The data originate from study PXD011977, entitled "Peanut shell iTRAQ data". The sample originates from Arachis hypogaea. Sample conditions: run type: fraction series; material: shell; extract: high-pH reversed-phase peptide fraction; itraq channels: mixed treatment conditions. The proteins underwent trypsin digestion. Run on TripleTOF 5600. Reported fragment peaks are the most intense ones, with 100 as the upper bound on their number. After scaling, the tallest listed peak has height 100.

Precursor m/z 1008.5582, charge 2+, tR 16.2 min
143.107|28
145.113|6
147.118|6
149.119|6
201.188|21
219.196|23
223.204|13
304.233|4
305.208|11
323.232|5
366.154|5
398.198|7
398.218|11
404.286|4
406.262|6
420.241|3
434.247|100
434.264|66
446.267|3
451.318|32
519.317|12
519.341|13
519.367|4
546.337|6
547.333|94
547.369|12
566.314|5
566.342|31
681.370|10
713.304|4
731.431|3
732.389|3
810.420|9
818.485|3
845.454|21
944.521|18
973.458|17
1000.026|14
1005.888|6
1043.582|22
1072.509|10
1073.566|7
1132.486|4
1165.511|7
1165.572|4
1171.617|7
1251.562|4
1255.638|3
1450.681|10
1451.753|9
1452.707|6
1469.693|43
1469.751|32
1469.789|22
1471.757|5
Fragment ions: a1+ = 406.262, b1+ = 434.247, y1+ = 451.318, a2+ = 519.341, b2+ = 547.333, y2+ = 566.342, y3+ = 681.370, b4+ = 731.431, y4+ = 810.420, b5+ = 845.454, b6+ = 944.521, precursor-NH3++ = 1000.026, y7+ = 1171.617, y10-H2O+ = 1451.753, y10-NH3+ = 1452.707, y10+ = 1469.751
Suggested sequence: (+304.21)-EIPSNVVYEDDK(+304.21) (0.99)
Modifications: an iTRAQ 8-plex tag on the N-terminus and an iTRAQ 8-plex tag on K12
Formula: C75[13C]14H142N20[15N]2O30
Precursor error: +17.1 ppm
Share of listed intensity explained: 48%
Order not shown by the fragments: P3-S4, V7-Y8